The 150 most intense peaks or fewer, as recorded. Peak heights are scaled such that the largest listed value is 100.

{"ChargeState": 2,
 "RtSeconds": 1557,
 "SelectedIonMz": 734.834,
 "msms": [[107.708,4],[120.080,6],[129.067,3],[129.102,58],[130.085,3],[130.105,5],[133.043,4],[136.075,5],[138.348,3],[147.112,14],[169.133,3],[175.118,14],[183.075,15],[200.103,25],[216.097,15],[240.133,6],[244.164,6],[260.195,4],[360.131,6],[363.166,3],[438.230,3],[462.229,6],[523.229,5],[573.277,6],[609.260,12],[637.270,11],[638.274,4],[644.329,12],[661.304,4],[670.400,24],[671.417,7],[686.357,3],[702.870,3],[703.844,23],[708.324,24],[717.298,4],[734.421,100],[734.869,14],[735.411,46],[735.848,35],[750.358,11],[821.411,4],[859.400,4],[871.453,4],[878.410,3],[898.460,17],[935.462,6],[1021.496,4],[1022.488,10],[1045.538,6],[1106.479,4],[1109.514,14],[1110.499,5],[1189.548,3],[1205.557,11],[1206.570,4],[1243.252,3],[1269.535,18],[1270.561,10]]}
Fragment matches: 133.043 [immonium C(cam)], 175.118 [y1], 183.075 [b2-NH3], 200.103 [b2], 360.131 [b3], 462.229 [y4], 609.260 [y5], 644.329 [y6-CH4SO], 708.324 [y6], 821.411 [y7], 871.453 [y8-CH4SO], 935.462 [y8], 1022.488 [y9], 1109.514 [y10], 1269.535 [y11]
Candidate peptides: {"AQC(cam)SSNIVM(ox)SAER": "90%"}
Modifications: carbamidomethylation on C3 and oxidation on M9
Explained intensity: 25%
Cleavages seen: 9 of 12
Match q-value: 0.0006
Neutral mass: 1467.653 Da
Stretches of unproven order: A1-Q2, S10-E12
Probably mixed in: TNFNNQINSNM(ox)R [z=2] - 216.097 [b2], 363.166 [b3], 523.229 [y4], 637.270 [y5], 878.410 [y7]

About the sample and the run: The material is from Nasonia vitripennis. Cleavage enzyme: trypsin. MS/MS acquired on Q Exactive HF.